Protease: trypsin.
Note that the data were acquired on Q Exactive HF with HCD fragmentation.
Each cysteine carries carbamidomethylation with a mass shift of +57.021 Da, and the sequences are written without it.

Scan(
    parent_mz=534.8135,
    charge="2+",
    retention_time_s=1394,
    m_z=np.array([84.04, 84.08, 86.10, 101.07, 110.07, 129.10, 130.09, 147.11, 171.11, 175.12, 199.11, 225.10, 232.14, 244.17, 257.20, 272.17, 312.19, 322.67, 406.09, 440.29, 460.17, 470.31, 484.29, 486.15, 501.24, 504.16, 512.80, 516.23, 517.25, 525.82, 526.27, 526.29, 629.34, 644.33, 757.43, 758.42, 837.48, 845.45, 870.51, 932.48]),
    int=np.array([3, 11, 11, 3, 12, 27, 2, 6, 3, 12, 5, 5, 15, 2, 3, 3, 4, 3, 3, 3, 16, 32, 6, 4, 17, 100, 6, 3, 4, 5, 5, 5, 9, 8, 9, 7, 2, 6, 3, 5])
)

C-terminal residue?
Arginine, i.e. R.

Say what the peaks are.
175.12 (y1 +R); 232.14 (y2 +G); 501.24 (y5 +PGD); 629.34 (y6 +K); 757.43 (y7 +K); 870.51 (y8 +I); 484.29 (y9^2 +P); 199.11 (b2 +TP); 312.19 (b3 +I); 440.29 (b4 +K); 837.48 (b8); 171.11 (a2); 84.08 (imm. K-17); 86.10 (imm. L/I)

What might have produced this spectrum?
TPIKKPGDGR
Certainty: high

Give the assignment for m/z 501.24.
Ion: y5. m/z: 501.24. Corresponds to the last 5 residues (PGDGR), charge 1+.

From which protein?
Double-stranded RNA-binding protein Staufen homolog 1 (STAU1, O95793), residues 372 to 381.

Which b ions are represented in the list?
b2, b3, b4 and b8.

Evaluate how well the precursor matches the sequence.
The calculated m/z equals 534.8116; accordingly, the error equals +3.5 ppm.